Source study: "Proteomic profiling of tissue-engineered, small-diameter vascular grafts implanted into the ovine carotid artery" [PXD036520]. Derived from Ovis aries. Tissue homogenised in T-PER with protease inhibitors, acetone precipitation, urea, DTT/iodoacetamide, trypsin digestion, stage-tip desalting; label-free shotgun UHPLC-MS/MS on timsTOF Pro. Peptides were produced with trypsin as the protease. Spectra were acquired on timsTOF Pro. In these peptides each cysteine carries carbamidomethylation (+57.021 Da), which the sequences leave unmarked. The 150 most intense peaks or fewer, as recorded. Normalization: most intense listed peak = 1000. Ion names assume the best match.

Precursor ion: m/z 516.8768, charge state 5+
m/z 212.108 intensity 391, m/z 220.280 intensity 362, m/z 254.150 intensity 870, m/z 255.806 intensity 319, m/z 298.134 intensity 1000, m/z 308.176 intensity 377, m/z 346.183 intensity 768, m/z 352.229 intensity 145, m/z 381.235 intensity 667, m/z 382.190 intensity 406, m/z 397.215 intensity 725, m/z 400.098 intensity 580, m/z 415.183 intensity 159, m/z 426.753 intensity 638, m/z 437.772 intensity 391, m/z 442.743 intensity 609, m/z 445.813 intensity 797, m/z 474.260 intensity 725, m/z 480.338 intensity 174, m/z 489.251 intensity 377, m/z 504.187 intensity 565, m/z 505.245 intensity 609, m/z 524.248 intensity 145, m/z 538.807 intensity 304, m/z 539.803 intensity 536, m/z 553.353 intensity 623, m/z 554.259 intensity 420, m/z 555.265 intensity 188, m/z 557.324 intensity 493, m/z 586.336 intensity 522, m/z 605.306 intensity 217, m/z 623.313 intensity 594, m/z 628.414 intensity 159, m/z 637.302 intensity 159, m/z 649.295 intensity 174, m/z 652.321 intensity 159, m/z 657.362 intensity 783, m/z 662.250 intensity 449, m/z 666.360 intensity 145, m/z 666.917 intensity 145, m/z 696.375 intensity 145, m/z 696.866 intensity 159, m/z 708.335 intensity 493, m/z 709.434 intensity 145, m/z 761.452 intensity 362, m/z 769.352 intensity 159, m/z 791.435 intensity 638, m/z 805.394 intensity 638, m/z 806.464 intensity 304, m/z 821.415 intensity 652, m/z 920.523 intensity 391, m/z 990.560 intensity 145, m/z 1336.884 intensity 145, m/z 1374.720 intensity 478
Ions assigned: {"474.26": "int(HAHK)", "381.24": "y6(2+)", "821.42": "b8", "553.35": "y4", "586.34": "y10-H2O(2+)", "708.34": "b7", "1374.72": "y12-NH3", "437.77": "y7(2+)", "761.45": "y6", "538.81": "y9(2+)", "696.38": "y12(2+)"}
Interpretation: AVGHLDDLPGTLSDLSDLHAHKLR
Chance of being right: 0.90
Calculated mass: 2579.3456 Da; Backbone bonds with an ion: 7 of 23; Precursor neutral mass: 2579.348 Da; Residues whose order the peaks leave open: A1-D7, P9-L12, S13-L15, S16-D17, H19-A20, H21-R24